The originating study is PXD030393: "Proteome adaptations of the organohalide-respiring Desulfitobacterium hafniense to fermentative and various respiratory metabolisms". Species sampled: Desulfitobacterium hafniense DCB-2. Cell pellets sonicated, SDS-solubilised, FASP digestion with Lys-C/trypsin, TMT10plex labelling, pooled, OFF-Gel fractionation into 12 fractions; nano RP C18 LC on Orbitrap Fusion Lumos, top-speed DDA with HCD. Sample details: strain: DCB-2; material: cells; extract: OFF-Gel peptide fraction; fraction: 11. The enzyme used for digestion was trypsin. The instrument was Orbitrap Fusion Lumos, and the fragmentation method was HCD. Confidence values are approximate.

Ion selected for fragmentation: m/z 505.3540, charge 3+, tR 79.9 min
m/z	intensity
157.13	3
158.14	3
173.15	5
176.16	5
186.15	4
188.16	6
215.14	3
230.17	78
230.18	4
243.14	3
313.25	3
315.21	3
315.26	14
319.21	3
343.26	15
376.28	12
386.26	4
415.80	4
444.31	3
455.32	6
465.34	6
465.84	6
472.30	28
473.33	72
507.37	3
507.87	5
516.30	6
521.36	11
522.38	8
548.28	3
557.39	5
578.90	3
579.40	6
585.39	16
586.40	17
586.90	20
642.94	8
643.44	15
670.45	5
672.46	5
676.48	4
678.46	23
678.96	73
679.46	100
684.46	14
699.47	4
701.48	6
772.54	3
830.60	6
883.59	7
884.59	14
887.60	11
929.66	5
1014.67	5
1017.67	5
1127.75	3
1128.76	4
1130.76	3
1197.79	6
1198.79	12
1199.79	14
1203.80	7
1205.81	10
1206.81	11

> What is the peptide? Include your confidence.
[+229.1629]-IEIVK[+229.1629]PK[+229.1629] [confident]

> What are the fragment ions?
* 376.28 = y1
* 473.33 = y2
* 830.60 = y3
* 415.80 = y3²⁺
* 929.66 = y4
* 465.34 = y4²⁺
* 586.40 = y6²⁺
* 343.26 = b1
* 472.30 = b2
* 585.39 = b3
* 684.46 = b4
* 521.36 = b5²⁺
* 455.32 = y2-H2O
* 315.26 = a1
* 444.31 = a2
* 557.39 = a3
* 699.47 = internal EIVK[+229.1629]
* 230.17 = whole tag
* 465.84 = y4²⁺ 13C
* 586.90 = y6²⁺ 13C

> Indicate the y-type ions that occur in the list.
y1, y2, y3, y4 and y6.

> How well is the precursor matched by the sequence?
+12.5 ppm, based on a calculated m/z of 505.3477.

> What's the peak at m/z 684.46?
m/z 684.46 represents b4, namely the first 4 residues (IEIV), charge 1+.

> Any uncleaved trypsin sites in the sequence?
Missed cleavages: none.